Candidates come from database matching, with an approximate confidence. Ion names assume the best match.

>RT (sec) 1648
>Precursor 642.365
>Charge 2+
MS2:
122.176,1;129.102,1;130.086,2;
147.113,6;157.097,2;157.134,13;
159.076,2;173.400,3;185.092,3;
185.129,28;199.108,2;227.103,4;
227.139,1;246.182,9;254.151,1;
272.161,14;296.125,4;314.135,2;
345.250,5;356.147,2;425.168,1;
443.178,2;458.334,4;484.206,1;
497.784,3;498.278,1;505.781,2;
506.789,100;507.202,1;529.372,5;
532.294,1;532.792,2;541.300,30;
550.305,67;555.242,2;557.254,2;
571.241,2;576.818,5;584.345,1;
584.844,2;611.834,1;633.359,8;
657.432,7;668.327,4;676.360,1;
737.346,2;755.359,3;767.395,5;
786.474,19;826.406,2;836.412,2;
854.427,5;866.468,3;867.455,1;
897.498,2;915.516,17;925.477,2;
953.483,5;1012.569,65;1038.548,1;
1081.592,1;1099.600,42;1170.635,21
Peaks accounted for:
ion	m/z
y1-H2O	129.102
y1-NH3	130.086
y1	147.113
internal SP-CO	157.097
a2	157.134
internal AS	159.076
internal SP	185.092
b2	185.129
internal PE-CO	199.108
internal PE	227.103
y2	246.182
b3-H2O	254.151
b3	272.161
internal SPE-H2O	296.125
internal SPE	314.135
y3	345.250
internal PEE	356.147
internal SPEE	443.178
y4	458.334
internal PEEQ	484.206
y9-H2O++	497.784
y9-NH3++	498.278
y9++	506.789
y5	529.372
y10-H2O++	541.300
y10++	550.305
internal PEEQA	555.242
y11-H2O++	576.818
precursor-H2O++	633.359
y6	657.432
internal PEEQAL	668.327
b7-H2O	737.346
b7	755.359
y7	786.474
y8-H2O	897.498
y8	915.516
y9	1012.569
b10	1038.548
y10-H2O	1081.592
y10	1099.600
y11	1170.635
Putative IDs: {"IASPEEQALVVK": "99%"}
Modified residues: none
Theoretical neutral mass: 1282.7133 Da
Explained intensity: 92%
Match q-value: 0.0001
From protein: Aminopeptidase (pepN, A0A0D8FXE1)
Species: Ferrimicrobium acidiphilum
Measured neutral mass: 1282.715 Da

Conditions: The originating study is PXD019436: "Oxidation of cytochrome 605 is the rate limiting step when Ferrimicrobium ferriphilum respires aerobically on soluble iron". The sample was sourced from Ferrimicrobium acidiphilum DSM 19497. Sample conditions: run type: fraction series; strain: DSM 19497; material: cells; fraction: basic reverse phase fraction 06. The protease used was trypsin. The instrument in this experiment was Orbitrap Fusion; ions were fragmented by HCD.